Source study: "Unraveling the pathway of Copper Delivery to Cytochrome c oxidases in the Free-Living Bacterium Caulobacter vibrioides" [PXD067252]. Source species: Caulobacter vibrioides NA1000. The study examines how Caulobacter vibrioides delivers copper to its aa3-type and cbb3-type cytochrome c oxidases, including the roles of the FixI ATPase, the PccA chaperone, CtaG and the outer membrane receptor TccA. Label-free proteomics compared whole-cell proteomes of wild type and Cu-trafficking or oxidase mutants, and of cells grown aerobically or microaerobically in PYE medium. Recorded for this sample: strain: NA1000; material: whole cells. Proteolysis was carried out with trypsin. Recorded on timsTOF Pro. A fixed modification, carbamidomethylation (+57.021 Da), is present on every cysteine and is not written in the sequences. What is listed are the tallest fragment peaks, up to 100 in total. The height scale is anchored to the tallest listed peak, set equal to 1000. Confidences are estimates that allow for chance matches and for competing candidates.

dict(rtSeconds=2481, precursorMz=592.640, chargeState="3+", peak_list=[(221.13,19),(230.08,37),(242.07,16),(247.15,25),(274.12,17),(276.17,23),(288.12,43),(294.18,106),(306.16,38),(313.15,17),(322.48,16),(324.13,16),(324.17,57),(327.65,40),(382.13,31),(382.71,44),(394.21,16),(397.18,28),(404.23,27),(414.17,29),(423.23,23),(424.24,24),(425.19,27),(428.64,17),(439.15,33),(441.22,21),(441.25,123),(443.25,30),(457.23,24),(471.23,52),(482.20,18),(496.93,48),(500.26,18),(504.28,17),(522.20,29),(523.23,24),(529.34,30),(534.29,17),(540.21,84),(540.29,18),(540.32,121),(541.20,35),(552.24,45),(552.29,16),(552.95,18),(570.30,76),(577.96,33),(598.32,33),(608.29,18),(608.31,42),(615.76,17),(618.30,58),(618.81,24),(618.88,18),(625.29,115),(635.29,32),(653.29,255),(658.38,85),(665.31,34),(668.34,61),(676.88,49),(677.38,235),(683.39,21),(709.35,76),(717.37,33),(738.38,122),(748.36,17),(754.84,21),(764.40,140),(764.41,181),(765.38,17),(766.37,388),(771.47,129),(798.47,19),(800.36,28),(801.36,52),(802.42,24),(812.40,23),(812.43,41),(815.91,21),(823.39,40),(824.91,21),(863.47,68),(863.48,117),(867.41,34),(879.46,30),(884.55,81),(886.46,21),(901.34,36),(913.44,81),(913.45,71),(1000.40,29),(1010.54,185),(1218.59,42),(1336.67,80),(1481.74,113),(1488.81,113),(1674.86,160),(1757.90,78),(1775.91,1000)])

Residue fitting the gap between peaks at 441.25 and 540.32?
The spacing of 99.07 matches valine (V), whose residue mass is 99.07.

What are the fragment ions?
294.18 (y2 +FK), 441.25 (y3 +F), 221.13 (y3 2+), 540.32 (y4 +V), 677.38 (y5 +H), 764.41 (y6 +S), 382.71 (y6 2+), 863.48 (y7 +V), 1010.54 (y8 +F), 1488.81 (y12), 496.93 (y12 3+), 1674.86 (y14 +GE), 288.12 (b3 +TGE), 425.19 (b4 +H), 540.21 (b5 +D), 653.29 (b6 +L), 766.37 (b7 +I), 913.44 (b8 +F), 457.23 (b8 2+), 618.81 (b11 2+ +VSH), 668.34 (b12 2+ +V), 276.17 (y2-H2O), 423.23 (y7-H2O 2+), 522.20 (b5-H2O), 635.29 (b6-H2O), 748.36 (b7-H2O), 1218.59 (b11-H2O), 397.18 (a4), 625.29 (a6), 738.38 (a7), 1775.91 (parent), 306.16 (internal VSH-H2O), 324.13 (internal GEH), 324.17 (internal VSH), 382.13 (internal EHD)

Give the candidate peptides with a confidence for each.
* TGEHDLIFVSHVFFK	confident, 99%
Further peaks fit a co-eluting peptide: NDALIEQILR (2+, m/z 592.84): 230.08 (b2), 529.34 (y4), 658.38 (y5), 771.47 (y6), 884.55 (y7)